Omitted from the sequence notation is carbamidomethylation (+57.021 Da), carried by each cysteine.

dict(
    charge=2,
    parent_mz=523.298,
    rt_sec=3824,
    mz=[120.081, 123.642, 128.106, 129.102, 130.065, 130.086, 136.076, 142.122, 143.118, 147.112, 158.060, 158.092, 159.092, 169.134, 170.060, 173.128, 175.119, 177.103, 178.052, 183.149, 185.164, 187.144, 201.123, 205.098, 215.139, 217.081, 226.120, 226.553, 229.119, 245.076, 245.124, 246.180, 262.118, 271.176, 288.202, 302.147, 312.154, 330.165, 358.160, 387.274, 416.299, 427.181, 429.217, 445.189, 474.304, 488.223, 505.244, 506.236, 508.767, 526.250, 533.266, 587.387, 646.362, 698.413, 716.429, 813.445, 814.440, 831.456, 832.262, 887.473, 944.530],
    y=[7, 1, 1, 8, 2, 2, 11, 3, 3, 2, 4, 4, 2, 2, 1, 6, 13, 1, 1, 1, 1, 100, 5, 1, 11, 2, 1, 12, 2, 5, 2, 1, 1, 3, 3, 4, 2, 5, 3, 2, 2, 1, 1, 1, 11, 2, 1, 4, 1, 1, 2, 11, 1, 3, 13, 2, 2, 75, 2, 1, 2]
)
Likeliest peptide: TIDELSVLR, probability 99%
Modifications: none
Chemical formula: C45H80N12O16
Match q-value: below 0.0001
Protein match: Hydrogenase, Fe-only (Ferpe_0292, H9UA90)
Residues: 528-536
Termini: one end was not made by the enzyme
Fragment ions:
y1	175.119
y2	288.202
y3	387.274
y4	474.304
y5	587.387
y6	716.429
y7	831.456
b2	215.139
b3	330.165
y1-17	158.092
y2-17	271.176
y6-18	698.413
y7-18	813.445
b3-18	312.154
a2	187.144
internal LS-28	173.128
internal LS	201.123
internal DE-28	217.081
internal ID	229.119
internal DE	245.076
internal IDE	358.160
internal DELS	445.189

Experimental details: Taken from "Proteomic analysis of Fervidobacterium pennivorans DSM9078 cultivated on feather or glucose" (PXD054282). organism=Fervidobacterium pennivorans DSM 9078. Experimental condition: strain: DSM 9078; genome: CP003260. Digest: trypsin. MS instrument: Orbitrap Exploris 480.